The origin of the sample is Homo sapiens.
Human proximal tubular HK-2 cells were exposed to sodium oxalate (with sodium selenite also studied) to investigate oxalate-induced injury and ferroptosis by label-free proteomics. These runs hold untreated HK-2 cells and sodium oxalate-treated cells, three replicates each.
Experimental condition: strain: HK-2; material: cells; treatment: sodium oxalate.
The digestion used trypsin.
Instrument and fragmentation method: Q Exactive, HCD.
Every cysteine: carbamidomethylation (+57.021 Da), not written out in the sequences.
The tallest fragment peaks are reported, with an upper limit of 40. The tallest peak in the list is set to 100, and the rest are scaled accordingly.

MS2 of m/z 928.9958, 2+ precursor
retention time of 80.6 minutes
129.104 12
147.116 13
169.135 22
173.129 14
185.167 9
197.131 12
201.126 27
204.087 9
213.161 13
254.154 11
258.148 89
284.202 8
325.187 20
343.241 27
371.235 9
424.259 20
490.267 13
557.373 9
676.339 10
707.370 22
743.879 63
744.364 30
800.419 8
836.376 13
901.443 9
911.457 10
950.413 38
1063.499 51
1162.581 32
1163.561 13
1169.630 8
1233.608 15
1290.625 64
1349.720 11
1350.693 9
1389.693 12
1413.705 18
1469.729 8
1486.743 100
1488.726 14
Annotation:
mz,ion
147.116,y1 +K
490.267,y5
676.339,y7 +AD
836.376,y8 +C
950.413,y9 +N
1063.499,y10 +I
1162.581,y11 +V
1233.608,y12 +A
1290.625,y13 +G
1389.693,y14 +V
1486.743,y15 +P
743.879,y15²⁺
800.419,y16²⁺ +L
201.126,b2 +SL
258.148,b3 +G
371.235,b4 +L
129.104,y1-H2O
1469.729,y15-NH3
1349.720,b14-H2O
1350.693,b14-NH3
173.129,a2
343.241,a4
169.135,internal PV-CO
185.167,internal VI-CO
197.131,internal PV
213.161,internal VI
254.154,internal PVG
284.202,internal LGL
424.259,internal PVGAV
Peptide: SLGLPVGAVINCADNTGAK
Estimated confidence: 0.99
Alternatives: none
Mods: only the fixed ones
Calculated monoisotopic mass: 1855.9462 Da
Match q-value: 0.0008
Species: Homo sapiens
Measured neutral mass: 1855.977 Da